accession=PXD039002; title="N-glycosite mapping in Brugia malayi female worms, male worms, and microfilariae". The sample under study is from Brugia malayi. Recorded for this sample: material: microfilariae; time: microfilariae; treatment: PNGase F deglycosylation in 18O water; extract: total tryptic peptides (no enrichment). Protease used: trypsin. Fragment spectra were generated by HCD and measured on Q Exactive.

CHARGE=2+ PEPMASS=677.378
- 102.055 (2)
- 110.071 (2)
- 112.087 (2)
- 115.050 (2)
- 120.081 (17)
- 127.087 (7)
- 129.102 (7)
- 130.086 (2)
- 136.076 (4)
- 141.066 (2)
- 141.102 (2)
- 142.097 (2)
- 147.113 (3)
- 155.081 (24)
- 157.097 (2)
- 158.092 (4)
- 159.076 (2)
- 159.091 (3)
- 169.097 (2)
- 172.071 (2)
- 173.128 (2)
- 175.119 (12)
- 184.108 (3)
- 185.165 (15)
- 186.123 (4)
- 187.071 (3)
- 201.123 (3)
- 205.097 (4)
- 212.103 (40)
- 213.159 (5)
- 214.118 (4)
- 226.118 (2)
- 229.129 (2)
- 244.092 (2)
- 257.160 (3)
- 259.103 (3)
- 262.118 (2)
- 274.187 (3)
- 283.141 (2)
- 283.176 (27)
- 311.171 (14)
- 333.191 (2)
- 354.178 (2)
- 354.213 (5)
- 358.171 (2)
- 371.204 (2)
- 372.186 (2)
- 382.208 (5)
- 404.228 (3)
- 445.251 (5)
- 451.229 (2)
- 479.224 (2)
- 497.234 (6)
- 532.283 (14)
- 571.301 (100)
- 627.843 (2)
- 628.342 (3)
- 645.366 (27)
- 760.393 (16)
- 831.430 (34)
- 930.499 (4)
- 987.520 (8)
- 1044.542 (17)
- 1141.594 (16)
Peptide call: VLPGGVADLSGNVR
Assignment confidence: high
Molecular formula: C58H100N18O19 | Calculated monoisotopic mass: 1352.7412 Da | Matched intensity: 81% | Backbone bonds with an ion: 12 of 13 | Protein: BMA-DLG-1 (Bma-dlg-1, A0A0I9N4K6) | Protein positions: 493-506 | Protein's organism: Brugia malayi | Residues the ladder does not order: G11-N12
Ion assignments:
- 112.087: Imm-R-NH3
- 115.050: GG internal
- 127.087: PG-CO internal
- 129.102: GV-CO internal
- 155.081: PG internal
- 157.097: GV internal
- 158.092: y1-NH3
- 159.076: AD-CO internal
- 172.071: GN internal
- 173.128: LS-CO internal
- 175.119: y1
- 185.165: a2
- 186.123: NV-CO internal
- 187.071: AD internal
- 201.123: LS internal
- 212.103: PGG internal
- 213.159: b2
- 214.118: NV internal
- 257.160: y2-NH3
- 259.103: SGN internal
- 274.187: y2
- 311.171: PGGV internal
- 358.171: SGNV internal
- 371.204: y3-NH3
- 372.186: y7-NH3++
- 382.208: PGGVA internal
- 445.251: y4
- 497.234: PGGVAD internal
- 532.283: y5
- 571.301: y12++
- 627.843: y13++
- 628.342: y6-NH3
- 645.366: y6
- 760.393: y7
- 831.430: y8
- 930.499: y9
- 987.520: y10
- 1044.542: y11
- 1141.594: y12